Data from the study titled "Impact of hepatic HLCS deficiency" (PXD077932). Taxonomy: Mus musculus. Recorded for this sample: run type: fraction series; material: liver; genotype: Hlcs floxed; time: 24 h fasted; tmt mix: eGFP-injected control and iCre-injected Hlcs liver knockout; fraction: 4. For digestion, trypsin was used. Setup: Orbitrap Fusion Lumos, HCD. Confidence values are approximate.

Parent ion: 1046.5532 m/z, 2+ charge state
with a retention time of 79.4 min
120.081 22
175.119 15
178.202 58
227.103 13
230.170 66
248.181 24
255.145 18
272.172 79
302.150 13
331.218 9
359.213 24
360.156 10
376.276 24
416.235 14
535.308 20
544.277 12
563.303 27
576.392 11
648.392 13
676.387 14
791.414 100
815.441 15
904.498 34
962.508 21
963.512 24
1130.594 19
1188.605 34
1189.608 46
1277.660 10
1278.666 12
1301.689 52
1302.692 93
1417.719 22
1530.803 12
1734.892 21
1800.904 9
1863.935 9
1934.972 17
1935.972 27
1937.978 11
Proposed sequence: [TMT6plex]-Q[Deamidated]GFIDLPEFPFGLEPR - very strong
Chemical formula: C97[13C]4H147N20[15N]O27 | Calculated mass: 2091.0880 Da | Precursor mass error: +1.8 ppm | Explained intensity: 68% | Source protein: Betaine--homocysteine S-methyltransferase 1 (Bhmt, O35490) | Position in protein: 259-274 | Measured neutral mass: 2091.092 Da | Order not shown by the fragments: P7-E8, P10-E14
Fragment matches: 791.414 b5, 272.172 y2, 230.170 tag ion, 1301.689 y11, 1189.608 y10 13C, 1188.605 y10, 904.498 b6, 563.303 b3, 359.213 b1, 963.512 y8 13C, 120.081 immonium F, 962.508 y8, 535.308 a3, 1130.594 b8, 255.145 y2-NH3, 815.441 y7, 175.119 y1, 676.387 b4, 416.235 b2, 302.150 internal-PFG, 227.103 internal-PE, 648.392 a4, 544.277 internal-PFGLE, 1278.666 b9 13C, 1277.660 b9, 331.218 a1